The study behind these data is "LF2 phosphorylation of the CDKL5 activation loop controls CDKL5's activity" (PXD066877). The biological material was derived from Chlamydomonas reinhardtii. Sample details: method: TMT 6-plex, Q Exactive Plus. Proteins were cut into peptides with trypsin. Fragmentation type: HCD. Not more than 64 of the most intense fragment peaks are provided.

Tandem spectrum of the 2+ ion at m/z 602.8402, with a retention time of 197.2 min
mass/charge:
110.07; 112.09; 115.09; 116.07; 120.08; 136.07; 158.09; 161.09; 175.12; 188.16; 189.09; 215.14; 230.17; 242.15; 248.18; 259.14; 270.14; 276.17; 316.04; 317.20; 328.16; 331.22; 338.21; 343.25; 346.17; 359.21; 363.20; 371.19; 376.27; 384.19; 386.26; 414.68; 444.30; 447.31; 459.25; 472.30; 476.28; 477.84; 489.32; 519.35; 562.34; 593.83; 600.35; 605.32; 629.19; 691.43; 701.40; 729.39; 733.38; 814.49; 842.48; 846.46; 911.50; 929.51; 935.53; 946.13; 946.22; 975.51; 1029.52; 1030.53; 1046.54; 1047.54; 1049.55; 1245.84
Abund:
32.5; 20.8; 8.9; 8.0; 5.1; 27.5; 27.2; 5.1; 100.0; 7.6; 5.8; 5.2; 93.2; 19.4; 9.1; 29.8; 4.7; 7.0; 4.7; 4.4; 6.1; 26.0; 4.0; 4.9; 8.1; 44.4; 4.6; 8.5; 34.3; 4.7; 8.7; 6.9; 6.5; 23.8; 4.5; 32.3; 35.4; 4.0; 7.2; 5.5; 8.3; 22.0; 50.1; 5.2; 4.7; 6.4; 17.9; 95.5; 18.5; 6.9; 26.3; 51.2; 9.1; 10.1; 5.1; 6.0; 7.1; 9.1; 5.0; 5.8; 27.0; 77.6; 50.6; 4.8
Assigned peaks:
y1	175.12
y2	276.17
y3	363.20
y4	476.28
y5	605.32
y6	733.38
y7	846.46
b1	359.21
b2	472.30
b3	600.35
b4	729.39
b5	842.48
b6	929.51
y1-NH3	158.09
y2-NH3	259.14
y3-NH3	346.17
y4-NH3	459.25
b6-H2O	911.50
a1	331.22
a2	444.30
a4	701.40
a5	814.49
prec-H2O++	593.83
internal ST-CO	161.09
internal ST	189.09
internal LQ	242.15
internal LQE	371.19
imm. R-NH3	112.09
intact tag	230.17
First choice: (tmt)-ELQELSTR
Est. probability: 0.99
Other contenders: none
Molecular formula: C48[13C]4H90N13[15N]O18
Calculated monoisotopic mass: 1203.6662 Da
Bonds covered: 7 of 7
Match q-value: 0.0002
Species: Chlamydomonas reinhardtii
Observed mass: 1203.666 Da